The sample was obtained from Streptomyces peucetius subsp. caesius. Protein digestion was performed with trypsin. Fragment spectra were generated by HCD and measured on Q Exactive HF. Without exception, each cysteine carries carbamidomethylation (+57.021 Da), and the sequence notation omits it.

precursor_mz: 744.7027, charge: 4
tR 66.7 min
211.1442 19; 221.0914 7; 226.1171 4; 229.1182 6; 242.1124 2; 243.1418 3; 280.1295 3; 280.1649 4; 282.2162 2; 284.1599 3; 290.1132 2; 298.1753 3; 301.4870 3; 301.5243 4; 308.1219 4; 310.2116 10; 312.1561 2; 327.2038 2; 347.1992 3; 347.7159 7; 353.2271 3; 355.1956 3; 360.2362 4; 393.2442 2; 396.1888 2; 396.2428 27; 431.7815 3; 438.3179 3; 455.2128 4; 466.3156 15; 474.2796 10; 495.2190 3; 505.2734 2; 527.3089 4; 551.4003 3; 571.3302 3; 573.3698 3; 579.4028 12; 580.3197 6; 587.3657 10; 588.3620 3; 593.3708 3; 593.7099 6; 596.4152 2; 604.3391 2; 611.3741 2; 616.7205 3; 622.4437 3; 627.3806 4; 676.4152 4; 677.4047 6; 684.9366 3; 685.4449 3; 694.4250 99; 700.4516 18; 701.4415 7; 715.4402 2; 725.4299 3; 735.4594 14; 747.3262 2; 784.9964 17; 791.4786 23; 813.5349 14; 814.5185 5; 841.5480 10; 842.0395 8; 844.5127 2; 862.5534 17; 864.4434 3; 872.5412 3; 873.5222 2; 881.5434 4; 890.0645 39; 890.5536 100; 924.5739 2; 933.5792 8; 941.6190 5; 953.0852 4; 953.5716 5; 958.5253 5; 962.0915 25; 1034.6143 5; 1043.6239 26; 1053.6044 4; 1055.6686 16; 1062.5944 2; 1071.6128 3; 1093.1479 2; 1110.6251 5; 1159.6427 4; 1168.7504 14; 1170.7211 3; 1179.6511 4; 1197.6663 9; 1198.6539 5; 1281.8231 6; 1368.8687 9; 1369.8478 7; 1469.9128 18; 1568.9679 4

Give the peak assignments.
mz,ion
360.2362,y3
474.2796,y4
587.3657,y5
700.4516,y6
813.5349,y7
941.6190,y8
1055.6686,y9
1168.7504,y10
1281.8231,y11
1368.8687,y12
684.9366,y12^2+
1469.9128,y13
735.4594,y13^2+
1568.9679,y14
784.9964,y14^2+
841.5480,y15^2+
890.0645,y16^2+
593.7099,y16^3+
933.5792,y17^2+
962.0915,y18^2+
1043.6239,y19^2+
1093.1479,y20^2+
353.2271,b3
466.3156,b4
579.4028,b5
694.4250,b6
347.7159,b6^2+
791.4786,b7
396.2428,b7^2+
890.5536,b8
1053.6044,b9
527.3089,b9^2+
1110.6251,b10
1197.6663,b11
881.5434,y16-NH3^2+
924.5739,y17-H2O^2+
953.0852,y18-H2O^2+
953.5716,y18-NH3^2+
1034.6143,y19-H2O^2+
676.4152,b6-H2O
677.4047,b6-NH3
872.5412,b8-H2O
873.5222,b8-NH3
1179.6511,b11-H2O
438.3179,a4
551.4003,a5
862.5534,a8
211.1442,int(PL)
221.0914,int(YG)
229.1182,int(ID)
242.1124,int(GSP)
280.1649,int(SPL-H2O)
290.1132,int(YGS-H2O)
298.1753,int(SPL)
308.1219,int(YGS)
310.2116,int(PVI)
312.1561,int(DPV)
355.1956,int(GSPL)
611.3741,int(PLVTSL)

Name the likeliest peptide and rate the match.
RPVIIDPVYGSPLVTSLINKILLNGKR - confident
Probably mixed in: TPGFTGADLSNVLNEAALLTAR (3+, m/z 744.40): y5 573.3698, b8 747.3262, y9 958.5253, y10 1071.6128